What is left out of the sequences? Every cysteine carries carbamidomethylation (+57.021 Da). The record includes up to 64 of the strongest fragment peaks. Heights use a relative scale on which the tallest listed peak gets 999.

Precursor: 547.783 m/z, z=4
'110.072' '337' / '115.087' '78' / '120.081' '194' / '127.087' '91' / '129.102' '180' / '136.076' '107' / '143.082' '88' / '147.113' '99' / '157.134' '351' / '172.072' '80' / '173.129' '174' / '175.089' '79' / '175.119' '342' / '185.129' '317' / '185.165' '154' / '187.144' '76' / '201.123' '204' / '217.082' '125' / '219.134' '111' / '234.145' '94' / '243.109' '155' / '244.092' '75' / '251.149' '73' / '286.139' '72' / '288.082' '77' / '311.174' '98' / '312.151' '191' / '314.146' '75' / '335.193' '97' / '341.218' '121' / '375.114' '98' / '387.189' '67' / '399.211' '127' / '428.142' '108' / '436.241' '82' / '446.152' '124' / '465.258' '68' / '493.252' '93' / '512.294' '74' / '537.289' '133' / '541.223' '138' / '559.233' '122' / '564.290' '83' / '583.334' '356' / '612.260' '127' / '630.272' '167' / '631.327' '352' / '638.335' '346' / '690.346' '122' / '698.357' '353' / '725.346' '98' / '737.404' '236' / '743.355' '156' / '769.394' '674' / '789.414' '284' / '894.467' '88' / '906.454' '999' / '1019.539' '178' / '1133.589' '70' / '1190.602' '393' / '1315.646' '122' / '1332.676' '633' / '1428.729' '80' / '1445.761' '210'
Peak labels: 175.119 y1, 399.211 y3, 512.294 y4, 583.334 y5, 698.357 y6, 769.394 y7, 906.454 y8, 1019.539 y9, 1133.589 y10, 1190.602 y11, 631.327 y12++, 1332.676 y13, 1445.761 y14, 185.129 b2, 387.189 b4, 559.233 b6, 630.272 b7, 743.355 b8, 1315.646 y13-NH3, 1428.729 y14-NH3, 541.223 b6-H2O, 612.260 b7-H2O, 725.346 b8-H2O, 157.134 a2, 115.087 int(AA-CO), 143.082 int(AA), 172.072 int(GN), 173.129 int(LS-CO), 201.123 int(LS), 243.109 int(AGN), 244.092 int(GDA), 251.149 int(LH), 288.082 int(DGD), 314.146 int(AAGN), 375.114 int(SDGD), 110.072 immonium H
Hits:
1. LASDGDALLAAGNLHADALSHR [0.99]
Calculated mass: 2187.1032 Da
Share of listed intensity explained: 69%
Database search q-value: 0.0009
Protein's organism: Spodoptera frugiperda
Observed mass: 2187.103 Da
Termini: one end was not made by the enzyme

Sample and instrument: The study covers Spodoptera frugiperda and Trichoplusia ni. The sample: strain: Sf21; material: cells; extract: tryptic peptides, high pH reversed-phase prefractionated; method: MaxQuant Andromeda peak list, HCD FTMS. The protease here was trypsin. Multiply charged fragments may be listed at their singly charged m/z, since the data were charge-deconvoluted.